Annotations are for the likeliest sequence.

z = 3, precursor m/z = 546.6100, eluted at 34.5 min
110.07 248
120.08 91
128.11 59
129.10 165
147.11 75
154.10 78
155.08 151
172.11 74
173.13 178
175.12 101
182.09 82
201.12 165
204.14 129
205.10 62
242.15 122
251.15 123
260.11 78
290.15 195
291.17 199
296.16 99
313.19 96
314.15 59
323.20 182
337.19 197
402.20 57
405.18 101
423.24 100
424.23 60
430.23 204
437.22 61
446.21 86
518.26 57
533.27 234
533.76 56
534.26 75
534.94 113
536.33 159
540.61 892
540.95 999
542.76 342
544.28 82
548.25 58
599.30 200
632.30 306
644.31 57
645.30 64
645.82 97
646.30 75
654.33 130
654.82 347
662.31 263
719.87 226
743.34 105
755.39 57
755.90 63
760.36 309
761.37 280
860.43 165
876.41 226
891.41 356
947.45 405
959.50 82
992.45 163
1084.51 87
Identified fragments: 147.11 is y1 | 204.14 is y2 | 291.17 is y3 | 533.27 is y5 | 662.31 is y6 | 876.41 is y8 | 947.45 is y9 | 1084.51 is y10 | 542.76 is y10²⁺ | 599.30 is y11²⁺ | 719.87 is y13²⁺ | 755.39 is y14²⁺ | 313.19 is b3 | 129.10 is y1-H2O | 402.20 is y4-NH3 | 644.31 is y6-H2O | 533.76 is y10-H2O²⁺ | 654.33 is y12-H2O²⁺ | 654.82 is y12-NH3²⁺ | 182.09 is b2-H2O | 296.16 is b3-NH3 | 423.24 is b4-H2O | 424.23 is b4-NH3 | 536.33 is b5-H2O | 337.19 is b6-H2O²⁺ | 860.43 is b8-NH3 | 430.23 is b8-H2O²⁺ | 959.50 is b9-NH3 | 544.28 is b10-H2O²⁺ | 172.11 is a2 | 540.61 is prec-H2O³⁺ | 242.15 is int LQ | 251.15 is int LH | 437.22 is int LHAD | 110.07 is immonium H | 540.95 is prec-H2O³⁺ M+1 | 755.90 is y14²⁺ M+1
First choice: QALQLHADVENQSGK
How sure: 0.90
Runners-up: none
Mods: none; Elemental formula: C68H112N22O25; Theoretical neutral mass: 1636.8169 Da; Precursor error: -5.3 ppm; Matched intensity: 66%; Source protein: Arrestin domain-containing protein 1 (ARRDC1, Q8N5I2); Observed mass: 1636.808 Da

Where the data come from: The sample material stems from Homo sapiens. The experiment used HCD for fragmentation.